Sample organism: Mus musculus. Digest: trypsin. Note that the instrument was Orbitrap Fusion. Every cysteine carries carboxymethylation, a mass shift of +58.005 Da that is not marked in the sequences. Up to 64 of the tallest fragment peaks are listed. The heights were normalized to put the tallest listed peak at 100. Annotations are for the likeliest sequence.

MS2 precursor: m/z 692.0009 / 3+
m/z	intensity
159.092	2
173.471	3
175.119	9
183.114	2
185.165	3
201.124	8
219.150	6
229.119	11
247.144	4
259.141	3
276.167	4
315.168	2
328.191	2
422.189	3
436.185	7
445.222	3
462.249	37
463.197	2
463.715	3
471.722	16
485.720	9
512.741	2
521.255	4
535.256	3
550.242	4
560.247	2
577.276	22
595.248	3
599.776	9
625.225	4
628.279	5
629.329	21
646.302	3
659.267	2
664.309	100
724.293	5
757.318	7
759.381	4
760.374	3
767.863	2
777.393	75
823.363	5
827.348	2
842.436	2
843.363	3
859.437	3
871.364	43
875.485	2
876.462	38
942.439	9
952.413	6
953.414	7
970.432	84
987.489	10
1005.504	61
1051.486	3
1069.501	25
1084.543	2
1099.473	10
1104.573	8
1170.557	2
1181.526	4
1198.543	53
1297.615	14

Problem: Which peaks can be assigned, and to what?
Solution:
159.092 → immonium W
175.119 → y1
183.114 → int LS-H2O
201.124 → int LS
219.150 → a2
229.119 → int VE
247.144 → b2
259.141 → y2-NH3
276.167 → y2
328.191 → int VVE
436.185 → b7²⁺
445.222 → y3-NH3
462.249 → y3
485.720 → b8²⁺
535.256 → b9²⁺
560.247 → y4-NH3
577.276 → y4
599.776 → b10²⁺
628.279 → b5
646.302 → y5-H2O
664.309 → y5
757.318 → b6
759.381 → y6-H2O
760.374 → y6-NH3
777.393 → y6
843.363 → a7
859.437 → y7-NH3
871.364 → b7
876.462 → y7
942.439 → a8
952.413 → b8-H2O
953.414 → b8-NH3
970.432 → b8
987.489 → y8-H2O
1005.504 → y8
1051.486 → b9-H2O
1069.501 → b9
1104.573 → y9
1170.557 → a10
1181.526 → b10-NH3
1198.543 → b10
1297.615 → b11

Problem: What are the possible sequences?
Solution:
#1 VFEDHENVVEVLSDWTR (confidence 99%)

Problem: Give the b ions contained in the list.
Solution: b2, b5, b6, b7, b8, b9, b10 and b11.

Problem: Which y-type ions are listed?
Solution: y1, y2, y3, y4, y5, y6, y7, y8 and y9.

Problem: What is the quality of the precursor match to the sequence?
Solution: Theoretical m/z 692.0007; mass error +0.3 ppm.

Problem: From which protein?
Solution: Amyloid beta A4 precursor protein-binding family B member 1-interacting protein (Apbb1ip, Q8R5A3), residues 236 to 252.